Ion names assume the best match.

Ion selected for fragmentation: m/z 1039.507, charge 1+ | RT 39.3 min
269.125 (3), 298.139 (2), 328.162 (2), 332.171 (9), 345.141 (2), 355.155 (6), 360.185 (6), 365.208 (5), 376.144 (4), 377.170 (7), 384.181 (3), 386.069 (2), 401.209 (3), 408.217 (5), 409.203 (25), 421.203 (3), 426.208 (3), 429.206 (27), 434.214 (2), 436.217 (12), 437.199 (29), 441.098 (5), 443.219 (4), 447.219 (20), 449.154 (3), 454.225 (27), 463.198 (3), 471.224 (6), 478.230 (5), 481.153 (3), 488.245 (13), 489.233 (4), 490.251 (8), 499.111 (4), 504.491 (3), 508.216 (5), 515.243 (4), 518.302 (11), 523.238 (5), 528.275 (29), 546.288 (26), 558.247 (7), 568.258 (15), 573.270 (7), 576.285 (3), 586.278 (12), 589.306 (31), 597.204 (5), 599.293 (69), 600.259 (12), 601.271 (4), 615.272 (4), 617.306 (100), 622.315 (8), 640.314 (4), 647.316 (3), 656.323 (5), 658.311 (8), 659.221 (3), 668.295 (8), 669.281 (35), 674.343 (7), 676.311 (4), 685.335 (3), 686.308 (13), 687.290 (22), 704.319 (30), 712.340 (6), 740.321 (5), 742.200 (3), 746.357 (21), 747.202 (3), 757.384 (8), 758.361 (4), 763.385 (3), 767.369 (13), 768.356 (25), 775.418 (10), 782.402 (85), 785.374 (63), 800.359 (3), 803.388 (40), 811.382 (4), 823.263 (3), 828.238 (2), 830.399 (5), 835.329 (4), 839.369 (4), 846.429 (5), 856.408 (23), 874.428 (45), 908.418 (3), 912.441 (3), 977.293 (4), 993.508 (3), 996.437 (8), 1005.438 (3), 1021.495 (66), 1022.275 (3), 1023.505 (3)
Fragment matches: 355.16 = b3, 360.19 = int(PVY), 421.20 = int(YSVA), 436.22 = b4-H2O, 437.20 = b4-NH3, 447.22 = int(PVYS), 454.23 = b4, 489.23 = int(EPVY), 546.29 = int(PVYSV), 568.26 = y5-H2O, 586.28 = y5, 599.29 = b5-H2O, 600.26 = b5-NH3, 601.27 = b5-NH3 M+1, 617.31 = b5, 685.34 = y6, 686.31 = b6-H2O, 687.29 = b6-NH3, 704.32 = b6, 782.40 = y7, 785.37 = b7-H2O, 803.39 = b7, 846.43 = a8, 856.41 = b8-H2O, 874.43 = b8, 1021.50 = prec-H2O
ID: QEPVYSVAF
Conf.: confident
Modified residues: none
Intensity explained: 59%
Backbone bonds with an ion: 7 of 8
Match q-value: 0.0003

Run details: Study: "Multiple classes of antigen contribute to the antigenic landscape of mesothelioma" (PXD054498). In terms of species, the sample is from Homo sapiens. Sample details: material: pleural effusion cells; clinical group: epithelioid malignant pleural mesothelioma; extract: HLA class I peptides (W6/32 immunoprecipitation). No protease was added before measurement. MS instrument: Bruker Daltonics timsTOF series.